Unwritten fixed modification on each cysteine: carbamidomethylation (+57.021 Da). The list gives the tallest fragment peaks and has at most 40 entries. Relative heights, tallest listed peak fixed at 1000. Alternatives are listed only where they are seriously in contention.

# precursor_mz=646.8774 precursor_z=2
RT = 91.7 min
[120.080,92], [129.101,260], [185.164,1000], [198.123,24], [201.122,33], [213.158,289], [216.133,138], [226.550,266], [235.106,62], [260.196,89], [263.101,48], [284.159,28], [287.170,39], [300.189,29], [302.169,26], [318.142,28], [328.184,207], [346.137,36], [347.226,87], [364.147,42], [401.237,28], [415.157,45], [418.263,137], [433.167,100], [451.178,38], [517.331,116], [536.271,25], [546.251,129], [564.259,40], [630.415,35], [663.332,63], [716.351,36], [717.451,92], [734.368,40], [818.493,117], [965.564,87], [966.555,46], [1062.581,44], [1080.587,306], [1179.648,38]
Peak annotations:
a2: 185.164
y10: 1080.587
b2: 213.158
b3: 328.184
SK internal: 216.133
y4: 418.263
y8: 818.493
y5: 517.331
immonium F: 120.080
y7: 717.451
y2: 260.196
y3: 347.226
y9: 965.564
b6: 663.332
DF-CO internal: 235.106
DF internal: 263.101
y10-H2O: 1062.581
DFT internal: 364.147
ASK internal: 287.170
y11: 1179.648
DFTS internal: 451.178
DFT-H2O internal: 346.137
y6: 630.415
SI internal: 201.122
a3: 300.189
TSI-H2O internal: 284.159
y4-NH3: 401.237
TSI internal: 302.169
SK-H2O internal: 198.123
Likeliest peptide: LVDFTSIVASKL
P(correct): 99%
PTMs: none
Error: +1.2 ppm
Matched intensity: 77%
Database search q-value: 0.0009
Order not fixed by the main ion series: K11-L12

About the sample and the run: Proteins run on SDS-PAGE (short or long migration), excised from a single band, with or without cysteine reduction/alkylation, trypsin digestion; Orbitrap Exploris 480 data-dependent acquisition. The peptides come from proteins digested with trypsin. Instrument: Orbitrap Exploris 480, HCD.